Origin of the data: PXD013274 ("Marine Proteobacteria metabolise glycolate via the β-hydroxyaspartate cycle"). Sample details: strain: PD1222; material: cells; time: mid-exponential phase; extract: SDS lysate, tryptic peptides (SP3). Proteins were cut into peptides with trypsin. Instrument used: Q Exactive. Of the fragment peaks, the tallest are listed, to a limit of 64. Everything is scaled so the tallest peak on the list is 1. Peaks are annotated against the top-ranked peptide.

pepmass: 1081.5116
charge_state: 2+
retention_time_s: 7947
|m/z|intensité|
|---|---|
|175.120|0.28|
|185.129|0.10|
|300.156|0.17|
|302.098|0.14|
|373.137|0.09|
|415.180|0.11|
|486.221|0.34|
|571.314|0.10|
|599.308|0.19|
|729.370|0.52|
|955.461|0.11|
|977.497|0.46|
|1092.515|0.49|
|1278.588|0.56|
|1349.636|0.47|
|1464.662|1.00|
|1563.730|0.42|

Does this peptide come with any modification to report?
No, none.

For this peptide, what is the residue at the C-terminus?
R = arginine.

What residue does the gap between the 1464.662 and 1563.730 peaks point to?
The spacing comes out at 99.068. That corresponds to valine (V), residue mass 99.068.

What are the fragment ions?
y1 +R	175.120
y6	729.370
y8 +FT	977.497
y9 +D	1092.515
y10 +W	1278.588
y11 +A	1349.636
y12 +D	1464.662
y13 +V	1563.730
b2 +AL	185.129
b3 +D	300.156
b4 +D	415.180
b5 +A	486.221
b6 +L	599.308
a6	571.314
int DDA	302.098

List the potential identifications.
ALDDALVDAWDFTPEAWAR
How sure: 0.99
Competing matches: n/a

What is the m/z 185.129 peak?
m/z 185.129 represents b2, namely the first 2 residues (AL), charge 1+.

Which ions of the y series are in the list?
y1, y6, y8, y9, y10, y11, y12 and y13.